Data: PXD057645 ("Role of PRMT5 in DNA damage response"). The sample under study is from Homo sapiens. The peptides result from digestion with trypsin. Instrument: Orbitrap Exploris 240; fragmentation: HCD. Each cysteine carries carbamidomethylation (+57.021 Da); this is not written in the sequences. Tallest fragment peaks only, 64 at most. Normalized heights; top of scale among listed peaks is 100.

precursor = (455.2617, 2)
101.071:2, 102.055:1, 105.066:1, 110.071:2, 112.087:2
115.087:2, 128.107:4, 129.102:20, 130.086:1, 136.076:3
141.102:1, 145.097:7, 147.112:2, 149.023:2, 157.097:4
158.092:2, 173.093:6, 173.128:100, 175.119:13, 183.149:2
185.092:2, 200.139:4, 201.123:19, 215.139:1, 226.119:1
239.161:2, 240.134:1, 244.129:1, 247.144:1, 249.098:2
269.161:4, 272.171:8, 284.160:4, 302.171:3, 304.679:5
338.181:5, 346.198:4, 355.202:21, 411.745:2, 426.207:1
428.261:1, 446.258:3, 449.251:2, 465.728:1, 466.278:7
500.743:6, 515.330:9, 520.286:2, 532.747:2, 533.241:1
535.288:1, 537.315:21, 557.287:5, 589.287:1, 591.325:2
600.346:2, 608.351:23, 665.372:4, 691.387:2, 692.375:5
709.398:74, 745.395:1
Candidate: SITAAKYR
Confidence: 0.99
PTMs: none
Theoretical neutral mass: 908.5080 Da
Intensity explained: 78%
Bonds covered: 7 of 7
Taxon: Homo sapiens
Precursor neutral mass: 908.509 Da
Residues the ladder does not order: none
Interpreted peaks: {"R-NH3 immonium": 112.087, "Y immonium": 136.076, "internal-TA-CO": 145.097, "y1-NH3": 158.092, "internal-TA": 173.093, "a2": 173.128, "y1": 175.119, "internal-AK": 200.139, "b2": 201.123, "internal-IT": 215.139, "internal-TAA-H2O": 226.119, "internal-TAA": 244.129, "y4^2": 269.161, "b3-H2O": 284.160, "b3": 302.171, "y5^2": 304.679, "y2": 338.181, "y6-H2O^2": 346.198, "y6^2": 355.202, "y7^2": 411.745, "prec-H2O^2": 446.258, "y3-NH3": 449.251, "y3": 466.278, "y4-NH3": 520.286, "y4": 537.315, "y5-NH3": 591.325, "y5": 608.351, "y6-H2O": 691.387, "y6-NH3": 692.375, "y6": 709.398}